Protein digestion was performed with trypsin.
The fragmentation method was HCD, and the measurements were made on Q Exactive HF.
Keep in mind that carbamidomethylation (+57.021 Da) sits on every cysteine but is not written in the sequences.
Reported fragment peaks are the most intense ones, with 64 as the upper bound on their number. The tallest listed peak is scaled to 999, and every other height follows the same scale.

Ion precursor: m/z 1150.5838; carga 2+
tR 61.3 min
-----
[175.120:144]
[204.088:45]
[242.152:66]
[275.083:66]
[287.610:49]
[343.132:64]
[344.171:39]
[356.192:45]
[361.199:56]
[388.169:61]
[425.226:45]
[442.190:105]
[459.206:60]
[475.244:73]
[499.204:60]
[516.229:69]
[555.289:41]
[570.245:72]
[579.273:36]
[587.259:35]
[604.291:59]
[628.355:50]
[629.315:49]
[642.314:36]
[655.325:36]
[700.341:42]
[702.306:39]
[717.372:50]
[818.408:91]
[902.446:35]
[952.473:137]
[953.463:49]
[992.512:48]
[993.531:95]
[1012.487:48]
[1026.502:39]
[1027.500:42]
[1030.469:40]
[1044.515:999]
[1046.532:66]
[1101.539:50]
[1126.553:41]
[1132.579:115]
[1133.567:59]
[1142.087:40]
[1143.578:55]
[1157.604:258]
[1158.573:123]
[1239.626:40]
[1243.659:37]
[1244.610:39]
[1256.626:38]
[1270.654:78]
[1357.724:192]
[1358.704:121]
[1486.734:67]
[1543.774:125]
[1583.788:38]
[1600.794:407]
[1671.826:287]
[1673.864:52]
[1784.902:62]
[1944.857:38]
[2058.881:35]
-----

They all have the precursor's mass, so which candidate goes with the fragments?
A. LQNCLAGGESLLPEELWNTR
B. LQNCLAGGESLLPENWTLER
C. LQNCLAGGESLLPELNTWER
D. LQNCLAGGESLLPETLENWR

Result: D, LQNCLAGGESLLPETLENWR. Matched b and y ions: 18 for A, 18 for B, 18 for C and 23 for D.

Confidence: confident, 99%
Matched peaks:
  175.120 y1+
  361.199 y2+
  475.244 y3+
  604.291 y4+
  717.372 y5+
  818.408 y6+
  1044.515 y8+
  1157.604 y9+
  1270.654 y10+
  1357.724 y11+
  1486.734 y12+
  1543.774 y13+
  1600.794 y14+
  1671.826 y15+
  1784.902 y16+
  242.152 b2+
  356.192 b3+
  516.229 b4+
  629.315 b5+
  700.341 b6+
  1030.469 b10+
  1256.626 b12+
  1583.788 b15+
  344.171 y2-NH3+
  587.259 y4-NH3+
  1026.502 y8-H2O+
  1027.500 y8-NH3+
  499.204 b4-NH3+
  1239.626 b12-NH3+
  275.083 internal NC
  388.169 internal NCL
  459.206 internal NCLA